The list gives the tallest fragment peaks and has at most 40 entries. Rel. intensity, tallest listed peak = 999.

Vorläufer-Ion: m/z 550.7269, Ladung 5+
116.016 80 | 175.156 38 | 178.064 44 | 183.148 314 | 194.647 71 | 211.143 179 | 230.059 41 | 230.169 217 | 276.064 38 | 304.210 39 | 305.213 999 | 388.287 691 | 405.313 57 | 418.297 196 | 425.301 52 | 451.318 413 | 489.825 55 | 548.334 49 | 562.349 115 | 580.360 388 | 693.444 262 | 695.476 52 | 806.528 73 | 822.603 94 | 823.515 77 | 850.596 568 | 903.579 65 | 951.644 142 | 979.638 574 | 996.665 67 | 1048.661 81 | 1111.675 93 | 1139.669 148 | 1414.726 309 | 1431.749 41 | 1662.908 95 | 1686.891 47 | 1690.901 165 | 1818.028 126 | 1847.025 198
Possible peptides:
* [+304.2071]-LK[+304.2071]EC[+57.0215]C[+57.0215]DK[+304.2071]PLLEK[+304.2071] 0.99
Modifications: a TMTpro tag on the N-terminus, a TMTpro tag on K2, carbamidomethylation on C4, carbamidomethylation on C5, a TMTpro tag on K7 and a TMTpro tag on K12; Molecular formula: C97[13C]28H213N21[15N]8O33S2; Calculated mass: 2748.6024 Da; Precursor mass error: -1.6 ppm; Intensity explained: 71%; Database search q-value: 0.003; Protein: Albumin (ALB, P02769); Residues: 298-309; Neutral mass: 2748.598 Da; Residues whose order the peaks leave open: C5-D6
Fragment assignments:
183.148	int. PL-CO
211.143	int. PL
276.064	int. C[+57.0215]D
305.213	whole tag
418.297	b1
451.318	y1
548.334	int. DK[+304.2071]
562.349	y2-H2O
580.360	y2
693.444	y3
806.528	y4
822.603	a2
850.596	b2
903.579	y5
951.644	a3
979.638	b3
1111.675	a4
1139.669	b4
1414.726	b6
1847.025	b7

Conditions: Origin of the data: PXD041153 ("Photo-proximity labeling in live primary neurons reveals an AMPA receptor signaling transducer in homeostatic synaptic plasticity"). Taxonomy: Rattus norvegicus. The sample: material: primary neurons. Protein cleavage by trypsin. Acquisition instrument: Orbitrap Exploris 480. These are deconvoluted peaks, so an ion of higher charge, the precursor included, can appear at its 1+ m/z.